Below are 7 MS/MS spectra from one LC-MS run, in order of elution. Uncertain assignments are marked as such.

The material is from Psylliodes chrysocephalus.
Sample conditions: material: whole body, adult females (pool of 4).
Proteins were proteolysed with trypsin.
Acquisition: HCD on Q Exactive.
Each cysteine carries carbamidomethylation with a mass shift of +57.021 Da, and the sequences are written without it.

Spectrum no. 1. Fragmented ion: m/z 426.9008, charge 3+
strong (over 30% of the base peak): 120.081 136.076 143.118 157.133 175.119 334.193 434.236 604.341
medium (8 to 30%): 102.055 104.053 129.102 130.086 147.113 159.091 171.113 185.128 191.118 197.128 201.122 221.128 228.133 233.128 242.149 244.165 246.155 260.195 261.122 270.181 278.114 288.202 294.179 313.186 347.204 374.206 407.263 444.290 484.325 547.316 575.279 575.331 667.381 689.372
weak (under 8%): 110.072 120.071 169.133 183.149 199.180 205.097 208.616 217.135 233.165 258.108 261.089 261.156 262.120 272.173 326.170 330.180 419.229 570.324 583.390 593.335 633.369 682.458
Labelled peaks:
175.12  y1
246.16  y2
347.20  y3
434.24  y4
547.32  y5
604.34  y6
205.10  b2
575.28  b6
330.18  y3-NH3
208.62  y4-H2O++
228.13  int GLG
242.15  int LGA
258.11  int GAE
270.18  int VGI
102.06  imm(E)
120.08  imm(F)
Call: FGLGAEVGISTAR via the M+1 peak (99%)

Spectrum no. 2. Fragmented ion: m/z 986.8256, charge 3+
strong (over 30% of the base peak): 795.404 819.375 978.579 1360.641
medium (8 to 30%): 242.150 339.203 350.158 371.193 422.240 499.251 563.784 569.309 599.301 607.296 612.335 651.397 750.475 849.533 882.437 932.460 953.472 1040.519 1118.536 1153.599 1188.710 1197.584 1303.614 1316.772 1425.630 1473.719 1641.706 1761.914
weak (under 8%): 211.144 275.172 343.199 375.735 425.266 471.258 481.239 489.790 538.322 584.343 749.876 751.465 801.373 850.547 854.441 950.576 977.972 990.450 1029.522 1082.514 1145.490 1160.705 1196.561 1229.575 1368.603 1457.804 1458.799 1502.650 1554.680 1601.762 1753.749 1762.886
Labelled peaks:
275.17  y2
422.24  y3
569.31  y4
795.40  y6
882.44  y7
953.47  y8
1082.51  y9
1196.56  y10
1368.60  y12
1425.63  y13
1554.68  y14
1641.71  y15
990.45  y18++
651.40  b7
375.74  b8++
849.53  b9
425.27  b9++
978.58  b10
489.79  b10++
538.32  b11++
1188.71  b12
1316.77  b13
1761.91  b18
1029.52  b21-H2O++
950.58  a10
211.14  int PI
242.15  int IQ
339.20  int PIQ
Call: GRPVAGIVVEPIQSEGGDNEASPEFFQK via the M+1 peak (99%)

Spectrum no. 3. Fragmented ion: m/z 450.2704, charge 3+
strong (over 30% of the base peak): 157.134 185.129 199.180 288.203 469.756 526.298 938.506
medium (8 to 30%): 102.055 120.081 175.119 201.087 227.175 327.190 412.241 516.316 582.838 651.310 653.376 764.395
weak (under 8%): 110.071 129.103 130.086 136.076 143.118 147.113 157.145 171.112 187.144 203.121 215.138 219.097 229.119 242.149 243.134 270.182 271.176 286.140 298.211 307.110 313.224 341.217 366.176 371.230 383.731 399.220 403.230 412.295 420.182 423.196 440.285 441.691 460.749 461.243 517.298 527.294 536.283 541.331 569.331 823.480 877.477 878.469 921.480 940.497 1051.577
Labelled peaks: nothing assigned
Call: none found

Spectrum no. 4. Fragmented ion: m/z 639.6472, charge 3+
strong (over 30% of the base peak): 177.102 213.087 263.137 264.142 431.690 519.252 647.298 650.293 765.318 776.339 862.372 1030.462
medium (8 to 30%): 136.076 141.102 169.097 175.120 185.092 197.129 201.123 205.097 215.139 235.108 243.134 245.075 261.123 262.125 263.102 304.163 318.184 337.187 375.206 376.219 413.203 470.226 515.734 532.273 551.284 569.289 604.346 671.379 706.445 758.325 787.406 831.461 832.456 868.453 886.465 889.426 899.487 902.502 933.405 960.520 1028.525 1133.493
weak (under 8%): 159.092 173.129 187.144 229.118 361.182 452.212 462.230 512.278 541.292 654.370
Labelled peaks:
175.12  y1
304.16  y2
361.18  y3
462.23  y4
519.25  y5
650.29  y6
765.32  y7
862.37  y8
431.69  y8++
933.41  y9
1030.46  y10
515.73  y10++
205.10  b2
318.18  b3
375.21  b4
787.41  b8
886.47  b9
868.45  b9-H2O
177.10  a2
141.10  int PA-CO
169.10  int PA
173.13  int SI-CO
185.09  int PS
197.13  int VP
201.12  int SI
213.09  int PD
229.12  int ID
413.20  int PSID
Call: GFIGPSIDVPAPDMGTGER via the M+1 peak (99%)

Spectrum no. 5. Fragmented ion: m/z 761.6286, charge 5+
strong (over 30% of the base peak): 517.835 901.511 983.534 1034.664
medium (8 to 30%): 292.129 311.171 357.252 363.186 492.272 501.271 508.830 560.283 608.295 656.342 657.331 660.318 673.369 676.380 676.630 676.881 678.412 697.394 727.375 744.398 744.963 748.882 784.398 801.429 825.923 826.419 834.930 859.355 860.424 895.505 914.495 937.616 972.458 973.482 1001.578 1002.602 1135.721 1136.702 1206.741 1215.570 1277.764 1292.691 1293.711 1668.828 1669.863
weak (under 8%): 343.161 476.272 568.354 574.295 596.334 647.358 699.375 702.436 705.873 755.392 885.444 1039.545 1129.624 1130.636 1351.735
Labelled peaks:
357.25  y3
937.62  y8
1034.66  y9
517.84  y9++
1135.72  y10
568.35  y10++
1206.74  y11
1277.76  y12
1351.74  y26++
901.51  y26+++
560.28  b5
673.37  b6
744.40  b7
801.43  b8
914.50  b9
508.83  y9-H2O++
656.34  b6-NH3
727.38  b7-NH3
784.40  b8-NH3
983.53  b10-H2O
343.16  int PSSA
Call: VFAQNIAGISVPSSASNSVEIKDPLAATPPEIIKPLK via the M+2 peak (90%)

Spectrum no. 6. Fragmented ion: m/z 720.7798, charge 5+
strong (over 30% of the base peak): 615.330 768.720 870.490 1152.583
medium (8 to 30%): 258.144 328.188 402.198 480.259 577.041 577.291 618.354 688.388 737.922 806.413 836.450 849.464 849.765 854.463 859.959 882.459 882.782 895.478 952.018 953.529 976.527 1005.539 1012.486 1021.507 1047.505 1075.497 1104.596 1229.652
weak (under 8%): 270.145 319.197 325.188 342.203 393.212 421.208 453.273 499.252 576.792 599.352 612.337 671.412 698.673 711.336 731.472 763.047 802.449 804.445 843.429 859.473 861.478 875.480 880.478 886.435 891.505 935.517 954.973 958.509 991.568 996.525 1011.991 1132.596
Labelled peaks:
1132.60  y9
1229.65  y10
615.33  y10++
886.44  y14++
954.97  y15++
1011.99  y16++
1047.51  y17++
698.67  y17+++
1152.58  y19++
768.72  y19+++
806.41  y20+++
882.46  y22+++
402.20  b4
499.25  b5
612.34  b6
854.46  b8
953.53  b9
270.15  b3-H2O
836.45  b8-H2O
935.52  b9-H2O
325.19  int NPI
328.19  int EVV
342.20  int LEV
453.27  int PILE
1012.49  y16++ M+1
Call: STVNPILEVVEIPIANHFEEHPPKDDFELLR via the M+2 peak (90%)

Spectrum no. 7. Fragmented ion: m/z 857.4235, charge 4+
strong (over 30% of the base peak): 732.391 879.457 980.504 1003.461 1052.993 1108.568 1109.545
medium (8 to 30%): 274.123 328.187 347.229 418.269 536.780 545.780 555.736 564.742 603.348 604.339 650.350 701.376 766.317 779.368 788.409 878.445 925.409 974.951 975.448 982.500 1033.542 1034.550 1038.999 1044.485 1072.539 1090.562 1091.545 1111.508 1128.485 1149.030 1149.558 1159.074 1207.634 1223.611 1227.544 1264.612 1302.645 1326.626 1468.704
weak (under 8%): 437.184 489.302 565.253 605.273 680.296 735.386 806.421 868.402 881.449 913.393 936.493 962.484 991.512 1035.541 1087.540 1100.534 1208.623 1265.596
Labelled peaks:
347.23  y3
418.27  y4
489.30  y5
603.35  y6
732.39  y7
879.46  y8
980.50  y9
1108.57  y10
1207.63  y11
766.32  b6
913.39  b7
1128.49  b9
564.74  b9++
1227.54  b10
1326.63  b11
925.41  b16++
974.95  b17++
1003.46  b18++
1052.99  b19++
1109.55  b20++
1159.07  b21++
1468.70  b26++
962.48  y9-H2O
1090.56  y10-H2O
1091.55  y10-NH3
545.78  y10-H2O++
991.51  y19-H2O++
555.74  b9-H2O++
605.27  b10-H2O++
1044.49  b19-NH3++
1100.53  b20-H2O++
1264.61  b23-H2O++
975.45  b17++ M+1
Call: RMESFDFNTVVVDGHDVGVLVQTFENAATVK via the M+2 peak (98%)